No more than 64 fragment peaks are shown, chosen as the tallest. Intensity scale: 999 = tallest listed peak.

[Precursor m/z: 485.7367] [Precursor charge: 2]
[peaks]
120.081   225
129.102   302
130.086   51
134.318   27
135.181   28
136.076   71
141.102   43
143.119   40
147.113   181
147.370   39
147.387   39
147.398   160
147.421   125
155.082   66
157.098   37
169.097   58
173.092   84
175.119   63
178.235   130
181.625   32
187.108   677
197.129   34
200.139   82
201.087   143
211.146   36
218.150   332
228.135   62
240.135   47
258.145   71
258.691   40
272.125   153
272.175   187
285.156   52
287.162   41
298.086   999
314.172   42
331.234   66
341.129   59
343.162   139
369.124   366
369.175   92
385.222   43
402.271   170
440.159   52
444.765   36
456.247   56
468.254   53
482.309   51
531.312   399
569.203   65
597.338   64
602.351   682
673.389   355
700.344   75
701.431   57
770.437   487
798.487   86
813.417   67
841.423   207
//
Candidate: C(pyrocam)GPAAEAIAK [0.75]
Assigned peaks:
129.10	y1-H2O
130.09	y1-NH3
141.10	int(PA-CO)
147.11	y1
155.08	int(GP)
169.10	int(PA)
173.09	int(AE-CO)
200.14	y2-H2O
201.09	int(AE)
218.15	y2
240.14	int(PAA)
272.13	int(AAE)
298.09	b3
314.17	int(EAI)
331.23	y3
341.13	a4
343.16	int(AAEA)
369.12	b4
369.18	int(PAAE)
402.27	y4
440.16	b5
531.31	y5
569.20	b6
602.35	y6
673.39	y7
770.44	y8

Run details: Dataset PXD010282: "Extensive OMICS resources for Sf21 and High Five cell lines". The study covers Spodoptera frugiperda and Trichoplusia ni. Digestion: trypsin. Fragment peaks have been charge-reduced to 1+ wherever their charge could be determined.